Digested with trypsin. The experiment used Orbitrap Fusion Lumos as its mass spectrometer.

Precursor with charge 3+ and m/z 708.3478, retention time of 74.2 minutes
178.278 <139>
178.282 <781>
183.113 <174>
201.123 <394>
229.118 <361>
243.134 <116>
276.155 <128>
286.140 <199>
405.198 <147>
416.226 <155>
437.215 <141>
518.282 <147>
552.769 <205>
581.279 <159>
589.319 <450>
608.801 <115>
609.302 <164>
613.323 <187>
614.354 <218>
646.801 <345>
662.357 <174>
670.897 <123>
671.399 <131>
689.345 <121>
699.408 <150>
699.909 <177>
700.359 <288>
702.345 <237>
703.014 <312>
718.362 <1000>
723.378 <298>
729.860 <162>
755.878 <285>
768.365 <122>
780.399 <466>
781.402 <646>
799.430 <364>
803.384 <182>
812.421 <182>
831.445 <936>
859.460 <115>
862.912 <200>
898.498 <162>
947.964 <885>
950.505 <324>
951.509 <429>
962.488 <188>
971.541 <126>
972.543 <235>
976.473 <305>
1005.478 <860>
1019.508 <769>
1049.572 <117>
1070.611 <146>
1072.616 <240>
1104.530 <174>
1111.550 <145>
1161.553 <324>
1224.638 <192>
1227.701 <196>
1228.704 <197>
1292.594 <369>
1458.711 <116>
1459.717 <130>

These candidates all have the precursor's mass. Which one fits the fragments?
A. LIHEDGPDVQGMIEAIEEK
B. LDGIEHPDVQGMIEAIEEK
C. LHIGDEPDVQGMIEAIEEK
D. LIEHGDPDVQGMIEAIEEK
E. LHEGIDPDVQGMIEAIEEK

B, namely LDGIEHPDVQGMIEAIEEK.

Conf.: 99%
Labelled peaks: 201.123 (a2+) | 229.118 (b2+) | 243.134 (internal IE) | 276.155 (y2+) | 286.140 (b3+) | 405.198 (y3+) | 416.226 (y7++) | 437.215 (internal GIEH) | 518.282 (y4+) | 552.769 (b10++) | 581.279 (b11++) | 589.319 (y5+) | 646.801 (b12++) | 702.345 (parent-H2O+++) | 718.362 (y6+) | 729.860 (y13++) | 803.384 (b15++) | 831.445 (y7+) | 862.912 (y15++) | 947.964 (y17++) | 962.488 (y8+) | 976.473 (b9+) | 1005.478 (y18++) | 1019.508 (y9+) | 1104.530 (b10+) | 1161.553 (b11+) | 1292.594 (b12+) | 1458.711 (y13+) | 1459.717 (y13+ 13C)